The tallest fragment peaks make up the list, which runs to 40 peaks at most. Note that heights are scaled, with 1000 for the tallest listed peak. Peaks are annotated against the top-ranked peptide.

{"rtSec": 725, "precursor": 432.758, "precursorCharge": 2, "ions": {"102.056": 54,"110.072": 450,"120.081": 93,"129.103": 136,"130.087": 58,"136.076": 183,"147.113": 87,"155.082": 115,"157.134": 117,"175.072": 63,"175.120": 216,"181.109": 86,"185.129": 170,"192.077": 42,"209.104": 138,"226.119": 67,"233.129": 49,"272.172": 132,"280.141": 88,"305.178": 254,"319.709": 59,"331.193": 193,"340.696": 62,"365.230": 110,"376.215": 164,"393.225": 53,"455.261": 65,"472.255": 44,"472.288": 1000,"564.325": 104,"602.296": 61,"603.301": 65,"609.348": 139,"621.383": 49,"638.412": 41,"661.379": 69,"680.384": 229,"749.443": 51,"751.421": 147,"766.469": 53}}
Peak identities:
- y_1 +R, 175.120
- y_4 +PSL, 472.288
- y_5 +H, 609.348
- y_5^2+, 305.178
- y_6 +A, 680.384
- y_6^2+, 340.696
- y_7 +A, 751.421
- y_7^2+, 376.215
- b_2 +IA, 185.129
- b_4 +AH, 393.225
- y_4-NH3, 455.261
- a_2, 157.134
- a_4, 365.230
- internal AH-CO, 181.109
- internal AH, 209.104
- internal AAH, 280.141
- imm(H), 110.072
Sequences that fit:
1. IAAHPSLR (prob. 99%)
Modifications: none
Calculated monoisotopic mass: 863.4977 Da
Backbone bonds with an ion: 5 of 7
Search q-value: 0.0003
Protein: Sorting nexin-2 (LOC116297462, A0A6P8IA27)

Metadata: Sample: Actinia fragacea. Conditions of this sample: extract: SDT buffer protein extract, trypsin digest. Digestion protease: trypsin. Which instrument and fragmentation? Q Exactive HF and HCD.